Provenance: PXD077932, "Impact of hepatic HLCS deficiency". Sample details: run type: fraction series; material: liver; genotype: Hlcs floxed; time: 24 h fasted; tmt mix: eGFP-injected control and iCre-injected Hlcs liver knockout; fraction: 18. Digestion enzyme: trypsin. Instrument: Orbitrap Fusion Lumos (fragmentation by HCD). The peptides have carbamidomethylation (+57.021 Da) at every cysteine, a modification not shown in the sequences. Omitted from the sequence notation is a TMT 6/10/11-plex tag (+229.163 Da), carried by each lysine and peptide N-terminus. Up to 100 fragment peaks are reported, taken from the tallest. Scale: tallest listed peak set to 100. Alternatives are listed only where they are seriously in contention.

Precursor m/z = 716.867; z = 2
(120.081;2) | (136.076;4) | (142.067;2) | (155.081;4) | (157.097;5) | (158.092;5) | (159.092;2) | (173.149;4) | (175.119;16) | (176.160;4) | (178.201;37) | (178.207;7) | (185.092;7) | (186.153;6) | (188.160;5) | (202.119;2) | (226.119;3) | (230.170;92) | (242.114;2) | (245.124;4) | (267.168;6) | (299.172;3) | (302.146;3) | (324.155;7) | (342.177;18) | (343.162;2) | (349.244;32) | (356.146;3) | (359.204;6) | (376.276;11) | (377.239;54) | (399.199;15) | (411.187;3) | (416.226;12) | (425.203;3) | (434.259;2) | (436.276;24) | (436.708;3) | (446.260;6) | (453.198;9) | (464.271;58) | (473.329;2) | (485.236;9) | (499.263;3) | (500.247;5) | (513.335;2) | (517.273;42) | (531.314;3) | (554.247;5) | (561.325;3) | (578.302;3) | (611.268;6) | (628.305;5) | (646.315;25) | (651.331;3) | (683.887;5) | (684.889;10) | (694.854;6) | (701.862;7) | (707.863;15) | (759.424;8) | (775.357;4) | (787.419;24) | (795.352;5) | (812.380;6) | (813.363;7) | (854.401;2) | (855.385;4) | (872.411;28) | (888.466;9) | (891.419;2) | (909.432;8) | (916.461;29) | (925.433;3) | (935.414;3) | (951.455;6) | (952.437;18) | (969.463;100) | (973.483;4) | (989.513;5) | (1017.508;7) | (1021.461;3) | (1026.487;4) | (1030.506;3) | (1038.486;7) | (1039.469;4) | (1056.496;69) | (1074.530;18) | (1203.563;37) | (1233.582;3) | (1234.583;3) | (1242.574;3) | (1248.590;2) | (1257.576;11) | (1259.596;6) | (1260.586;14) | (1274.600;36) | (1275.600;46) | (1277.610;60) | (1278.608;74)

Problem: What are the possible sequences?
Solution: FSPPEETGPSR - 99%

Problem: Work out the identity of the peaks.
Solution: 175.119 [y1], 359.204 [y3], 416.226 [y4], 517.273 [y5], 646.315 [y6], 775.357 [y7], 872.411 [y8], 436.708 [y8++], 969.463 [y9], 485.236 [y9++], 1056.496 [y10], 377.239 [b1], 464.271 [b2], 561.325 [b3], 787.419 [b5], 916.461 [b6], 1017.508 [b7], 1074.530 [b8], 158.092 [y1-NH3], 245.124 [y2-NH3], 342.177 [y3-NH3], 399.199 [y4-NH3], 499.263 [y5-H2O], 500.247 [y5-NH3], 628.305 [y6-H2O], 854.401 [y8-H2O], 855.385 [y8-NH3], 951.455 [y9-H2O], 952.437 [y9-NH3], 1038.486 [y10-H2O], 1039.469 [y10-NH3], 446.260 [b2-H2O], 349.244 [a1], 436.276 [a2], 759.424 [a5], 888.466 [a6], 989.513 [a7], 707.863 [prec-H2O++], 155.081 [internal GP], 157.097 [internal SP-CO], 185.092 [internal SP], 242.114 [internal GPS], 324.155 [internal PPE], 343.162 [internal TGPS], 356.146 [internal PEE], 411.187 [internal SPPE], 453.198 [internal PPEE], 554.247 [internal PPEET], 611.268 [internal PPEETG], 120.081 [imm. F], 230.170 [cleaved tag]

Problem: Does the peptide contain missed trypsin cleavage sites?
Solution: Missed cleavages: none.